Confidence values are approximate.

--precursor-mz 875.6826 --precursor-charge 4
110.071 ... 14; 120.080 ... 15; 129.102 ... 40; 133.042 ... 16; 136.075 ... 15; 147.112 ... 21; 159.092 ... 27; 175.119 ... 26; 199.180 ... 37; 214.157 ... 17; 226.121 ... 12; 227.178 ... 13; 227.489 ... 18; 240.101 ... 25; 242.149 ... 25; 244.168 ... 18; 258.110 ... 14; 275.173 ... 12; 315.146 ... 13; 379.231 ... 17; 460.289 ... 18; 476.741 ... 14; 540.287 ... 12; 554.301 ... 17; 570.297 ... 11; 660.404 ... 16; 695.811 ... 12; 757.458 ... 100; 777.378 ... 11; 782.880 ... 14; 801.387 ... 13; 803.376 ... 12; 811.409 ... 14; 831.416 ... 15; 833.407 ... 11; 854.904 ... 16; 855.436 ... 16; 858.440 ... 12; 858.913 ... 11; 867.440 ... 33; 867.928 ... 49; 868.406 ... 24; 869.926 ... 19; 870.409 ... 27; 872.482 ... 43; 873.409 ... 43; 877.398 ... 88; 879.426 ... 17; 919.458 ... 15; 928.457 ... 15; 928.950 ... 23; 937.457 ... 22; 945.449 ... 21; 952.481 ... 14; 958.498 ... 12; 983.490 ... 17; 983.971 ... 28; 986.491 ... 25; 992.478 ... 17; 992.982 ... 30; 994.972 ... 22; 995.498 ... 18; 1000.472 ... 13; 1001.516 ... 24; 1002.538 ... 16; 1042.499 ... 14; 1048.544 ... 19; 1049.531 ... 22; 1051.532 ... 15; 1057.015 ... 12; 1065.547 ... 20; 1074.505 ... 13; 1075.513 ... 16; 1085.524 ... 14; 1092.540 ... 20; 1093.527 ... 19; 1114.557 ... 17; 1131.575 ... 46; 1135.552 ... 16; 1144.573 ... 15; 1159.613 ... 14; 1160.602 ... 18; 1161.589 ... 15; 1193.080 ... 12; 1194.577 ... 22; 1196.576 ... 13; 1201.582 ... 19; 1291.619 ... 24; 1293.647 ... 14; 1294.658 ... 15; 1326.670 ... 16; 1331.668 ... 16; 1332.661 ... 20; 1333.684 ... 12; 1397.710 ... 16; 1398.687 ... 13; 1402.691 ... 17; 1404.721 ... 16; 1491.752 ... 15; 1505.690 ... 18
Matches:
  EQEESLGSPIHHSPLDVQIAGDGTEDPSLTALR as its M+1 isotope, 90%
Calculated monoisotopic mass: 3497.6910 Da; Cleavages seen: 12 of 32; Neutral mass: 3498.701 Da (M+1 peak)
Peaks accounted for:
* 757.458 = y7+
* 872.482 = y8+
* 992.982 = b18++ isotope
* 983.971 = b18-NH3++
* 870.409 = b16-NH3++
* 175.119 = y1+
* 242.149 = internal IAG
* 240.101 = b2-H2O+
* 1001.516 = y9+
* 928.950 = b17++ isotope
* 1332.661 = y13+ isotope
* 460.289 = y4+
* 379.231 = y7++
* 992.478 = b18++
* 1402.691 = y14+
* 1331.668 = y13+
* 1075.513 = b20-H2O++
* 660.404 = y6+
* 928.457 = b17++
* 110.071 = immonium H
* 1159.613 = y11+
* 258.110 = b2+
* 833.407 = b24+++

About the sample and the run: The sample is from Bos taurus. Recorded for this sample: strain: Holstein; material: rumen epithelium. Proteins were cut into peptides with trypsin. How were the spectra acquired? On Q Exactive HF, using HCD.